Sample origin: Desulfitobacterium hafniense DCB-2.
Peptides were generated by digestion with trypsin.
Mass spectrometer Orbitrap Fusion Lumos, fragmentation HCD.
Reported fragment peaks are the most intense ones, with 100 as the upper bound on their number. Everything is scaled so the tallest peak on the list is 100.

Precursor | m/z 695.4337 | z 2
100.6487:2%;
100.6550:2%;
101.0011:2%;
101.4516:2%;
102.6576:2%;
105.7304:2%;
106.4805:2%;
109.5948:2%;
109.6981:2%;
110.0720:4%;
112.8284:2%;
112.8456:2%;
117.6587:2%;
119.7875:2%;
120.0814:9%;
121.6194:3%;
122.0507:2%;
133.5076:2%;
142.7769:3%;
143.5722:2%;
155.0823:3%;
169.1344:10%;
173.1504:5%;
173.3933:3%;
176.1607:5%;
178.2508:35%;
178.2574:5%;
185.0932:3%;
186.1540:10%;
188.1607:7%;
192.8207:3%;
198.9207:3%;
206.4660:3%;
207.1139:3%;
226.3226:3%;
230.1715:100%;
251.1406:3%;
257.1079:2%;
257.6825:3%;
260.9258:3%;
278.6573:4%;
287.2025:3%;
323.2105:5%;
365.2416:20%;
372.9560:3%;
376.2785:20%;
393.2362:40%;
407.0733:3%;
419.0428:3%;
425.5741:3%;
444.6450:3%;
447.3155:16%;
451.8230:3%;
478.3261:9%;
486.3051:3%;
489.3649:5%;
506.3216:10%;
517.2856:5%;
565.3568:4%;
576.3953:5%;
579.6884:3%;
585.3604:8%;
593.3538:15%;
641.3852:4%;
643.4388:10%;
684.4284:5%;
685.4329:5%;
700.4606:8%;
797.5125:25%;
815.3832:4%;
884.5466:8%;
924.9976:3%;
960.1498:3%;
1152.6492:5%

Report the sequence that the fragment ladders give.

Precursor at m/z 695.4337 and 2+, hence neutral mass 1388.853 Da.

We read the y series from the C-terminus, starting from water plus a proton (19.018):
y1 376.2785: +357.2607 = K(+229.16)
y2 447.3155: +71.0370 = A
y4 643.4388: +196.1233 = possibly P + V
y5 700.4606: +57.0218 = G
y6 797.5125: +97.0519 = P
y7 884.5466: +87.0341 = S
Last y ion to whole peptide (MH+): 505.31 = possibly L/I + Y, after taking off the terminal +229.16

b-ion series, N-terminus onward, starting at 1.007 (a proton):
b1 393.2362: +392.2289 = Y with the terminal +229.16
b2 506.3216: +113.0854 = L/I
b3 593.3538: +87.0322 = S

So far the sequence reads (tmt)-YLSPG[196.1233 Da]AK(tmt), with masses in place of the unread parts. L is written for L/I.

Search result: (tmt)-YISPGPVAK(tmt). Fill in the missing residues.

- PV: calculated 196.121, observed 196.1233
Calculated mass 1388.843 Da; observed 1388.853 Da.

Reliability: 99%
Assigned peaks:
  230.1715 cleaved tag
  365.2416 a1
  376.2785 y1
  393.2362 b1
  447.3155 y2
  478.3261 a2
  506.3216 b2
  565.3568 a3
  593.3538 b3
  643.4388 y4
  700.4606 y5
  797.5125 y6
  884.5466 y7